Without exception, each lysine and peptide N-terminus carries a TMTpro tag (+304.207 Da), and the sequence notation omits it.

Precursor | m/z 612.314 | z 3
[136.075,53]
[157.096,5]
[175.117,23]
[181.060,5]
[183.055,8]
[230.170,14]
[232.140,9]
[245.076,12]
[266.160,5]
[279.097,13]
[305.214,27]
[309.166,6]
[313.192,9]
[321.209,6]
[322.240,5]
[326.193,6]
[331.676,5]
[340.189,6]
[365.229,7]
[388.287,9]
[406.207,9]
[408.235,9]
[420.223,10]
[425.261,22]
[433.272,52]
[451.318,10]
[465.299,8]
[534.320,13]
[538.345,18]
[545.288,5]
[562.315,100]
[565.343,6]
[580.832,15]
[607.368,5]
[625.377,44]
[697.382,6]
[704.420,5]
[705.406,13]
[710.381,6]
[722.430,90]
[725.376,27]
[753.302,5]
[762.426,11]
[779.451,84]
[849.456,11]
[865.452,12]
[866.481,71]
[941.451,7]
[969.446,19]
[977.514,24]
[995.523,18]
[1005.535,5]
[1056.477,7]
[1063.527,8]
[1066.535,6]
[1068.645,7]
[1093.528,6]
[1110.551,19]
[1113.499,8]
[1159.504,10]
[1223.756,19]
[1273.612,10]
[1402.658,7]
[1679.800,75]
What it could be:
#1 QEYDESGPSIVHR(+14.02), possible
Measured neutral mass: 1833.920 Da
Annotated peaks:
326.193	y2
425.261	y3
538.345	y4
625.377	y5
313.192	y5²⁺
722.430	y6
779.451	y7
866.481	y8
995.523	y9
1110.551	y10
1273.612	y11
1402.658	y12
433.272	b1
562.315	b2
725.376	b3
969.446	b5
1056.477	b6
1113.499	b7
309.166	y2-NH3
408.235	y3-NH3
607.368	y5-H2O
704.420	y6-H2O
705.406	y6-NH3
762.426	y7-NH3
849.456	y8-NH3
977.514	y9-H2O
1093.528	y10-NH3
545.288	b2-NH3
534.320	a2
697.382	a3
941.451	a5
245.076	int. DE
279.097	int. YD
136.075	immonium Y
305.214	cleaved tag

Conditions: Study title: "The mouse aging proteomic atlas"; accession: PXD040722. The biological material was derived from Mus musculus. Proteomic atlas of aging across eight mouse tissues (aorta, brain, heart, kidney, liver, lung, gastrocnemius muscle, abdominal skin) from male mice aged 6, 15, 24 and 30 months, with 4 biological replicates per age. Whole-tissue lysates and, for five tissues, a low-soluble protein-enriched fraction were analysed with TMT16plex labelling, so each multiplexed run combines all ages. Experimental condition: strain: C57BL/6J; genotype: wild type; mixed in run: ages 6, 15, 24 and 30 months. The protein sample was treated with trypsin for digestion. Spectrometer: Orbitrap Fusion Lumos.